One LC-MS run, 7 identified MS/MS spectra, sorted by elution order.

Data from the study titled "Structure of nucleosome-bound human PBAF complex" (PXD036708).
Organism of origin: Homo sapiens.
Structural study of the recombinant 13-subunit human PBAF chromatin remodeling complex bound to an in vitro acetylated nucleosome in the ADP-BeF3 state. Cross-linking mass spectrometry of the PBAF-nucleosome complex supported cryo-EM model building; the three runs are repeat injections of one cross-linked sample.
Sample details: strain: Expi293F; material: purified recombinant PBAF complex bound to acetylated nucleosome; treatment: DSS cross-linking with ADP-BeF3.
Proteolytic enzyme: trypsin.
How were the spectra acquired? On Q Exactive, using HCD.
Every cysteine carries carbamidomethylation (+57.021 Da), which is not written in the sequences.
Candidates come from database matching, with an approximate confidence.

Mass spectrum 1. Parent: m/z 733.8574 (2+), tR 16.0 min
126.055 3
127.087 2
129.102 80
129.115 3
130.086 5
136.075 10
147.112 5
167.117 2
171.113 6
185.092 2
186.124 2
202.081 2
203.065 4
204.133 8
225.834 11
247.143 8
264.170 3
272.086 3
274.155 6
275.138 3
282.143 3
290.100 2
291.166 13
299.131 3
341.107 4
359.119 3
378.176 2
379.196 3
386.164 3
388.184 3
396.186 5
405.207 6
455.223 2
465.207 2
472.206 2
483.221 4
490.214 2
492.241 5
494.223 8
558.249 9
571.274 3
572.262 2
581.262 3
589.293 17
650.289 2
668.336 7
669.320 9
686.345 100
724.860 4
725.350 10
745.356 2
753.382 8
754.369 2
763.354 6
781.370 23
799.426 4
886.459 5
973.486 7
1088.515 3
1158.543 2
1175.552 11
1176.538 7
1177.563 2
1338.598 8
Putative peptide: KYSDSSLPPSNSGK
How sure: 0.99
Ion assignments: 147.112 is y1, 204.133 is y2, 291.166 is y3, 405.207 is y4, 492.241 is y5, 589.293 is y6, 686.345 is y7, 799.426 is y8, 886.459 is y9, 973.486 is y10, 1088.515 is y11, 1175.552 is y12, 1338.598 is y13, 379.196 is b3, 494.223 is b4, 581.262 is b5, 781.370 is b7, 1176.538 is b11, 129.102 is y1-H2O, 130.086 is y1-NH3, 186.124 is y2-H2O, 388.184 is y4-NH3, 571.274 is y6-H2O, 572.262 is y6-NH3, 668.336 is y7-H2O, 669.320 is y7-NH3, 274.155 is b2-H2O, 275.138 is b2-NH3, 763.354 is b7-H2O, 1158.543 is b11-H2O, 264.170 is a2, 724.860 is p-H2O²⁺, 725.350 is p-NH3²⁺, 185.092 is int PS, 202.081 is int SN, 203.065 is int SD, 282.143 is int PPS, 299.131 is int PSN, 386.164 is int PSNS, 396.186 is int PPSN, 483.221 is int PPSNS, 136.075 is imm. Y

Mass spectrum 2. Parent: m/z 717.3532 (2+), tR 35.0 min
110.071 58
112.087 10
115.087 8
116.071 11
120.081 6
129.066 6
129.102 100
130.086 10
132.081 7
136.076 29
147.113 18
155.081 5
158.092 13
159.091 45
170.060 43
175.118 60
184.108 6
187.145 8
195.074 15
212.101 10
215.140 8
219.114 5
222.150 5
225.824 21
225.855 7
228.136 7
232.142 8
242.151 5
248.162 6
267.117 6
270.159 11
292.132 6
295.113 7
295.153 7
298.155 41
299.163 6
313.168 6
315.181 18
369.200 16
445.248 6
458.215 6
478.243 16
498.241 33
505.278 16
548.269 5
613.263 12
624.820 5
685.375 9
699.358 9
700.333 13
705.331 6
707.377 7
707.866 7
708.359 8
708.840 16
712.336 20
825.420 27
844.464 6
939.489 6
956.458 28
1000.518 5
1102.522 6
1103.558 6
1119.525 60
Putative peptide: WKYMIVDEGHR
How sure: 0.99
Ion assignments: 175.118 is y1, 369.200 is y3, 498.241 is y4, 613.263 is y5, 712.336 is y6, 825.420 is y7, 956.458 is y8, 1119.525 is y9, 315.181 is b2, 478.243 is b3, 158.092 is y1-NH3, 295.153 is y2-NH3, 298.155 is b2-NH3, 708.840 is p-NH3²⁺, 267.117 is int YM-CO, 295.113 is int YM, 110.071 is imm. H, 112.087 is imm. R-NH3, 136.076 is imm. Y, 159.091 is imm. W

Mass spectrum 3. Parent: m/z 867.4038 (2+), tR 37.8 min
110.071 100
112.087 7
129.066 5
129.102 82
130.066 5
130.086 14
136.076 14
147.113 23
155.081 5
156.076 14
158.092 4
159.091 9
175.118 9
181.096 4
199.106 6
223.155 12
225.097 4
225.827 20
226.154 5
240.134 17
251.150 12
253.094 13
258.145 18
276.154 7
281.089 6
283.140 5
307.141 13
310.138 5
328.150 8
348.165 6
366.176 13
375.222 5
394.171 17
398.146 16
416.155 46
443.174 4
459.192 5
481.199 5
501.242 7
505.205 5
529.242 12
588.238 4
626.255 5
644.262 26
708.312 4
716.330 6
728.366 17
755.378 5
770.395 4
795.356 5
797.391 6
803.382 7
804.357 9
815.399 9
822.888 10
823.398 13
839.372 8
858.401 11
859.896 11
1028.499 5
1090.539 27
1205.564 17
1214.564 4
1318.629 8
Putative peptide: YDHLDPTEMEKVEK
How sure: 0.99
Ion assignments: 147.113 is y1, 276.154 is y2, 375.222 is y3, 1090.539 is y9, 1205.564 is y10, 728.366 is y12²⁺, 416.155 is b3, 529.242 is b4, 644.262 is b5, 129.102 is y1-H2O, 130.086 is y1-NH3, 258.145 is y2-H2O, 398.146 is b3-H2O, 626.255 is b5-H2O, 501.242 is a4, 858.401 is p-H2O²⁺, 181.096 is int PT-H2O, 199.106 is int PT, 223.155 is int HL-CO, 225.097 is int DH-CO, 251.150 is int HL, 253.094 is int DH, 310.138 is int PTE-H2O, 328.150 is int PTE, 366.176 is int DHL, 443.174 is int DPTE, 459.192 is int PTEM, 481.199 is int DHLD, 716.330 is int PTEMEK, 110.071 is imm. H, 136.076 is imm. Y

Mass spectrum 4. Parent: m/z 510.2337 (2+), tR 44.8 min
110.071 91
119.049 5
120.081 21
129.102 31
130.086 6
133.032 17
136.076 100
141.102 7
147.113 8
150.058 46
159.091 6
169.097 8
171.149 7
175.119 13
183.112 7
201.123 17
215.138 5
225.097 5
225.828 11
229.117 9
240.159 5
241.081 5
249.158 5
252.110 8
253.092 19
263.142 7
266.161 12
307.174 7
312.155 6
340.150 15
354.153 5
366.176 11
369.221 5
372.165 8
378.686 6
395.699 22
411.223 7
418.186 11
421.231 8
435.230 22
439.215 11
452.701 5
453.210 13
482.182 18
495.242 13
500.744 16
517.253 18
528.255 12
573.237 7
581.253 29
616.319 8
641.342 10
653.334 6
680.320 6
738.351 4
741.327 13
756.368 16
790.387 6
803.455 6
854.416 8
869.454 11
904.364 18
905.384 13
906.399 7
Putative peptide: (pyro)-QEVVVCM(ox)R
How sure: 0.90
Ion assignments: 175.119 is y1, 482.182 is y3, 581.253 is y4, 680.320 is y5, 241.081 is b2, 340.150 is b3, 439.215 is b4, 418.186 is y3-CH4SO, 517.253 is y4-CH4SO, 616.319 is y5-CH4SO, 312.155 is a3, 411.223 is a4

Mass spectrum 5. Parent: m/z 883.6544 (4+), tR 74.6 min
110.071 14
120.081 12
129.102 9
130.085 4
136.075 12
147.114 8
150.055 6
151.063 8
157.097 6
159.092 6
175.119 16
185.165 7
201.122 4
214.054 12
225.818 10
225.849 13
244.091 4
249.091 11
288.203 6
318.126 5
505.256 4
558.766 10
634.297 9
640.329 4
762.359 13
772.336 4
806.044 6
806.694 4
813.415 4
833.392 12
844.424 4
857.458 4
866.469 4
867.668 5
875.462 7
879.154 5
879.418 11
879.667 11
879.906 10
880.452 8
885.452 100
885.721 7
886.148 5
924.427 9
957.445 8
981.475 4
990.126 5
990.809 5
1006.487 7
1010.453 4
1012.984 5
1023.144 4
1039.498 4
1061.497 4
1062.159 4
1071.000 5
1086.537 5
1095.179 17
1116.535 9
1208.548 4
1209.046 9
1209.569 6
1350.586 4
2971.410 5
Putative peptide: TM(ox)TDVVGNPEEERRAEFYFQPWAQEAVCR
How sure: 0.90
Ion assignments: 175.119 is y1, 505.256 is y4, 634.297 is y5, 762.359 is y6, 833.392 is y7, 1116.535 is y9, 558.766 is y9²⁺, 990.126 is y24³⁺, 1023.144 is y25³⁺, 1061.497 is y26³⁺, 1095.179 is y27³⁺, 249.091 is b2, 1208.548 is b20²⁺, 806.044 is b20³⁺, 318.126 is y2-NH3, 879.154 is p-H2O⁴⁺, 120.081 is imm. F, 136.075 is imm. Y, 159.092 is imm. W, 1209.046 is b20²⁺+i

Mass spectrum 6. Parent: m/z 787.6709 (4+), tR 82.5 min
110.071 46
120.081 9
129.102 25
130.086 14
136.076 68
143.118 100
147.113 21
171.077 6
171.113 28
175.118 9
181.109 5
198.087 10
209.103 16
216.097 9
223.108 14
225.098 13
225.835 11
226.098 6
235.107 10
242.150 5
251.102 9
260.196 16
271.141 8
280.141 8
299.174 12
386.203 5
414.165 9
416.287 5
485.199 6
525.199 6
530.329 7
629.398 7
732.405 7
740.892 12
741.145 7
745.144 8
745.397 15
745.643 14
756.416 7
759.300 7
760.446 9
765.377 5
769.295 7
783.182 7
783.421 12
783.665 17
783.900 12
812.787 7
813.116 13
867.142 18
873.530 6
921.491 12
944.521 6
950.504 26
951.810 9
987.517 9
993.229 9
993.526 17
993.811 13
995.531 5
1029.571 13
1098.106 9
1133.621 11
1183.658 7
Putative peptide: GLQSYYAVAHAVTERVDKQSALMVNGVLK
How sure: 0.99
Ion assignments: 147.113 is y1, 260.196 is y2, 416.287 is y4, 530.329 is y5, 629.398 is y6, 760.446 is y7, 873.530 is y8, 944.521 is y17²⁺, 1029.571 is y19²⁺, 1098.106 is y20²⁺, 732.405 is y20³⁺, 1133.621 is y21²⁺, 812.787 is y23³⁺, 867.142 is y24³⁺, 921.491 is y25³⁺, 950.504 is y26³⁺, 745.144 is y27⁴⁺, 171.113 is b2, 299.174 is b3, 386.203 is b4, 129.102 is y1-H2O, 130.086 is y1-NH3, 143.118 is a2, 783.421 is p-NH3⁴⁺, 181.109 is int AH-CO, 198.087 is int QS-H2O, 209.103 is int AH, 216.097 is int QS, 223.108 is int SY-CO, 235.107 is int YA, 242.150 is int LQ, 251.102 is int SY, 271.141 is int VNG, 280.141 is int AHA, 414.165 is int SYY, 110.071 is imm. H, 136.076 is imm. Y, 745.397 is y27⁴⁺+i, 745.643 is y27⁴⁺+2i, 783.665 is p-NH3⁴⁺+i, 813.116 is y23³⁺+i

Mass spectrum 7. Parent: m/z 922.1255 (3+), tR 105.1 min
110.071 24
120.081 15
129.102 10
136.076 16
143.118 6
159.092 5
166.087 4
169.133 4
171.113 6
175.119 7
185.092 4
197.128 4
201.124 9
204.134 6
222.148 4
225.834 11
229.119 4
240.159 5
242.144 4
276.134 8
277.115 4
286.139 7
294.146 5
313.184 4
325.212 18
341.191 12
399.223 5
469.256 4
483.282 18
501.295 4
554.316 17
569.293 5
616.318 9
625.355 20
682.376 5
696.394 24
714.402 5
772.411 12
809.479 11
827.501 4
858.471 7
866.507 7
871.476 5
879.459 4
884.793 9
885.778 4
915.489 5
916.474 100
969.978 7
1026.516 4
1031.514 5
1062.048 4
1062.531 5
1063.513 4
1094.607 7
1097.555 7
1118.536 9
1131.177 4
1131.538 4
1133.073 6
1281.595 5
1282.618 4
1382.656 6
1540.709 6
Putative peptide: (ac)-MSARGPAIGIDLGTTYSCVGVFQHGK
How sure: 0.90
Ion assignments: 204.134 is y2, 341.191 is y3, 469.256 is y4, 616.318 is y5, 772.411 is y7, 871.476 is y8, 1031.514 is y9, 1118.536 is y10, 1281.595 is y11, 1382.656 is y12, 1540.709 is y14, 969.978 is y18²⁺, 1026.516 is y19²⁺, 1062.048 is y20²⁺, 129.102 is y1-H2O, 286.139 is int GID, 399.223 is int IGID, 110.071 is imm. H, 120.081 is imm. F, 136.076 is imm. Y